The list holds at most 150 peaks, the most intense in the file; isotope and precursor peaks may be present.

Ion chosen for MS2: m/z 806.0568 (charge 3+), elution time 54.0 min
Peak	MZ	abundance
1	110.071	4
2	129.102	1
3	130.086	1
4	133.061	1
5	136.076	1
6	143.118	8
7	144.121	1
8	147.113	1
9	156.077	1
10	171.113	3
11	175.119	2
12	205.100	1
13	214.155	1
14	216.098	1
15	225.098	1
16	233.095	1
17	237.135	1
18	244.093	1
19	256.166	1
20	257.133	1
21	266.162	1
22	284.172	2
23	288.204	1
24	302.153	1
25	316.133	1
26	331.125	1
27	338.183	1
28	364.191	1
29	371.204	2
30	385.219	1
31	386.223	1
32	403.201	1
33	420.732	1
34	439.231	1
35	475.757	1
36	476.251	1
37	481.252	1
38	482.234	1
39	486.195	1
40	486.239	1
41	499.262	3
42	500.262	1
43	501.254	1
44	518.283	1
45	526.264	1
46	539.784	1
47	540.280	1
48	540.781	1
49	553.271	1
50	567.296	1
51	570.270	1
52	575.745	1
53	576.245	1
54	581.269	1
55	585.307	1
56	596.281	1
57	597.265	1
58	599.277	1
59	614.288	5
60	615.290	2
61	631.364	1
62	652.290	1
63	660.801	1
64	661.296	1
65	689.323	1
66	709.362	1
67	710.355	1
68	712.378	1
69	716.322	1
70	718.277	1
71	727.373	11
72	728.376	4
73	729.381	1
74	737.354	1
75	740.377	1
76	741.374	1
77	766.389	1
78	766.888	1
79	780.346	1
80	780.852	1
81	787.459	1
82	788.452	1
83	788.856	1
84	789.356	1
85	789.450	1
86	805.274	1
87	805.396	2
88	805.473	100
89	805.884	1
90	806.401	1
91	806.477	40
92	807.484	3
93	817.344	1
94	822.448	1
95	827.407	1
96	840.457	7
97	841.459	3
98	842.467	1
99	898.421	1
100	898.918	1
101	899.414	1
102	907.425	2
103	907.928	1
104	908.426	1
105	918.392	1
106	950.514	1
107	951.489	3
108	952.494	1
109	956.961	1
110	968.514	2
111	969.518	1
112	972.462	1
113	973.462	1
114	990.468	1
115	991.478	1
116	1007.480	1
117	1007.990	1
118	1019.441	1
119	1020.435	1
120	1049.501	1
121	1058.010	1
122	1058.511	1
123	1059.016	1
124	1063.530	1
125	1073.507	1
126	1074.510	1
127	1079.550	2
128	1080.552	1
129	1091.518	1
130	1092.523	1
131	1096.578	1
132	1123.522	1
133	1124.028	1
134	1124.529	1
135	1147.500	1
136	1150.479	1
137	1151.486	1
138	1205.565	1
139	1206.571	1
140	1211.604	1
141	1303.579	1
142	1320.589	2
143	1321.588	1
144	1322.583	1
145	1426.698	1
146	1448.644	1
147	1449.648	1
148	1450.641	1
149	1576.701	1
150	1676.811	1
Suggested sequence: GLMTTVHSYTNDQQILDQSHK, probability 99%
Chemical formula: C102H162N30O36S
Calculated monoisotopic mass: 2415.1489 Da
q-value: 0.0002
Peaks accounted for: 110.071 imm H, 129.102 y1-H2O, 130.086 y1-NH3, 136.076 imm Y, 143.118 a2, 144.121 a2 13C, 147.113 y1, 171.113 b2, 205.100 int MT-CO, 216.098 int TN, 225.098 int HS, 233.095 int MT, 237.135 int VH, 244.093 int DQ, 266.162 y2-H2O, 284.172 y2, 302.153 b3, 331.125 int TND, 338.183 int TVH, 364.191 y6 2+, 371.204 y3, 403.201 b4, 420.732 y7 2+, 439.231 int TTVH, 475.757 y8-H2O 2+, 476.251 y8-NH3 2+, 481.252 y4-H2O, 482.234 y4-NH3, 486.195 int NDQQ, 486.239 b5-H2O, 499.262 y4, 500.262 y4 13C, 539.784 y9-H2O 2+, 540.280 y9-NH3 2+, 540.781 y9-NH3 2+ 13C, 585.307 b6-H2O, 596.281 y5-H2O, 597.265 y5-NH3, 614.288 y5, 615.290 y5 13C, 652.290 b12-NH3 2+, 660.801 b12 2+, 709.362 y6-H2O, 712.378 a7, 727.373 y6, 728.376 y6 13C, 729.381 y6 13C2, 740.377 b7, 741.374 b7 13C, 780.346 b14-NH3 2+, 780.852 b14-NH3 2+ 13C, 788.856 b14 2+, 789.356 b14 2+ 13C, 822.448 y7-H2O, 827.407 b8, 840.457 y7, 841.459 y7 13C, 842.467 y7 13C2, 898.421 y15-H2O 2+, 898.918 y15-NH3 2+, 899.414 y15-NH3 2+ 13C, 907.425 y15 2+, 907.928 y15 2+ 13C, 908.426 y15 2+ 13C2, 950.514 y8-H2O, 951.489 y8-NH3, 952.494 y8-NH3 13C, 956.961 y16 2+, 968.514 y8, 969.518 y8 13C, 972.462 b9-H2O, 973.462 b9-H2O 13C, 990.468 b9, 991.478 b9 13C, 1007.480 y17 2+, 1007.990 y17 2+ 13C, 1049.501 y18-NH3 2+, 1058.010 y18 2+, 1058.511 y18 2+ 13C, 1059.016 y18 2+ 13C2, 1063.530 a10, 1073.507 b10-H2O, 1074.510 b10-H2O 13C, 1079.550 y9-NH3, 1080.552 y9-NH3 13C, 1091.518 b10, 1092.523 b10 13C, 1096.578 y9, 1123.522 y19 2+, 1124.028 y19 2+ 13C, 1124.529 y19 2+ 13C2, 1205.565 b11, 1206.571 b11 13C, 1211.604 y10, 1320.589 b12, 1321.588 b12 13C, 1322.583 b12 13C2, 1426.698 y12, 1448.644 b13, 1449.648 b13 13C, 1450.641 b13 13C2, 1576.701 b14

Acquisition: Enzyme used for proteolysis: trypsin. The instrument in this experiment was Orbitrap Exploris 480; ions were fragmented by HCD.